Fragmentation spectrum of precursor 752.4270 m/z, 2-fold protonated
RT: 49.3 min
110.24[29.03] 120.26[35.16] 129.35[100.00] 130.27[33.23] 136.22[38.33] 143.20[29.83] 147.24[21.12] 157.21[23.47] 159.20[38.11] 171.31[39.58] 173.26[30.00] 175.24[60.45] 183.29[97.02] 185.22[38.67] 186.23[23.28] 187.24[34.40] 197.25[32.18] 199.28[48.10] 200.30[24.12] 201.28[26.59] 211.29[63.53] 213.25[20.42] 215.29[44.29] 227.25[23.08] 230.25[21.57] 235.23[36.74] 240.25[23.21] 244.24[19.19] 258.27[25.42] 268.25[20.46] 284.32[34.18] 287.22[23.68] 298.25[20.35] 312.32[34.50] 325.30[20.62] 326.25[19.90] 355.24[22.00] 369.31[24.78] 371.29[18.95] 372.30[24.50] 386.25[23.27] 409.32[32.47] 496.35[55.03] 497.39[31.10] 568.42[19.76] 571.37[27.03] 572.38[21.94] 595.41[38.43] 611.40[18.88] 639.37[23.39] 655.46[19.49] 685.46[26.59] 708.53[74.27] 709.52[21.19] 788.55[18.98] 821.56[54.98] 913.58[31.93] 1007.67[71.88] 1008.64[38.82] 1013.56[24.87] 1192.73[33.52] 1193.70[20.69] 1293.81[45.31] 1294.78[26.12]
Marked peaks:
y1: 175.24
y3: 409.32
y4: 496.35
y5: 595.41
y6: 708.53
y7: 821.56
y8: 1007.67
y9++: 568.42
y10: 1192.73
y11: 1293.81
b2: 211.29
b4: 369.31
y1-H2O: 157.21
a2: 183.29
a3: 284.32
a6: 655.46
b3 or y2: 312.32
immonium H: 110.24
immonium W: 159.20
y6 isotope: 709.52
y10 isotope: 1193.70
y11 isotope: 1294.78
Suggested sequence: PLTGQWILVSPHR
Assignment confidence: 99%
Other possibilities: nothing close
Elemental formula: C70H110N20O17 | Monoisotopic mass: 1502.8358 Da | Precursor mass error: +2.4 ppm | From protein: Galactose-1-phosphate uridylyltransferase (galT, P09148) | Order taken from the database: P1-L2, P11-H12

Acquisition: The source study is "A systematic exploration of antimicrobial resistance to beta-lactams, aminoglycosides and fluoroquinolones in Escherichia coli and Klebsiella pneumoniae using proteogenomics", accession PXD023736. The sample under study is from Escherichia coli. Recorded for this sample: material: cell pellet; medium: Mueller-Hinton II broth; time: overnight culture. The proteins were cleaved with trypsin. Note that the data were acquired on Orbitrap Fusion Lumos with HCD fragmentation. Expect fragment mass errors of up to 0.5 m/z.